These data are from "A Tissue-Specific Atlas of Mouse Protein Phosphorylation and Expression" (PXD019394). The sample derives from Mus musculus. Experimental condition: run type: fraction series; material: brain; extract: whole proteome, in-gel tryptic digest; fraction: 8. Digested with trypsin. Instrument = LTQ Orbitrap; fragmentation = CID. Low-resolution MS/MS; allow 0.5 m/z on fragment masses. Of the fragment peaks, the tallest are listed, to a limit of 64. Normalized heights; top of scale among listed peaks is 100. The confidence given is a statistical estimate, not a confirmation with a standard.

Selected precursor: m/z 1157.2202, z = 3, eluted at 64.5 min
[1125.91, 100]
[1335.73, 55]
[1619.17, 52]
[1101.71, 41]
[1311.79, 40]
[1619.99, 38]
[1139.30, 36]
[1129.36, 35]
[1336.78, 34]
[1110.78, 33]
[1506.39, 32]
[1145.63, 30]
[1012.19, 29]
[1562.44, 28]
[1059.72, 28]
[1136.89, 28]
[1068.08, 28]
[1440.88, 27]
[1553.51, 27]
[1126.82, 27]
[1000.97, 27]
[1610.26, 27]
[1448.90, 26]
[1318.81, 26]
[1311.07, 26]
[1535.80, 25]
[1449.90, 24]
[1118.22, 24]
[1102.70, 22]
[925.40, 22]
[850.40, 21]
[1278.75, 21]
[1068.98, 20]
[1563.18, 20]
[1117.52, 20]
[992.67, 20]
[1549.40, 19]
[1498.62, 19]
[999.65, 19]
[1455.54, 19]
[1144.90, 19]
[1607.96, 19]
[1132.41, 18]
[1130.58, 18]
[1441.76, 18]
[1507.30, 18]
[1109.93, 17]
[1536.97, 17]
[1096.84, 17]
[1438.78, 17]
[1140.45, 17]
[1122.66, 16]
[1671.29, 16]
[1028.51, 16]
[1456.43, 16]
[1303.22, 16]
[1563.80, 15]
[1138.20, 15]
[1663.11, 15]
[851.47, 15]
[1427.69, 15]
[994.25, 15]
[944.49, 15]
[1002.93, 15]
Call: KESESC[Propionamide]DC[Carbamidomethyl]LQGFQLTHSLGGGTGSGMGTLLISK - doubtful
Neutral mass: 3468.639 Da
Interpreted peaks:
1278.75: y14+
1335.73: y15+ +G
1448.90: y16+ +L
1535.80: y17+ +S
1498.62: y29++
1563.18: y30++ +E
1671.29: y32++ +ES
850.40: b7+
1068.08: b18++
1096.84: b19++ +G
1562.44: b30++
1619.17: b31++ +I
1455.54: b12+ or y28++
851.47: b7+ 13C
1336.78: y15+ 13C
1449.90: y16+ 13C
1536.97: y17+ 13C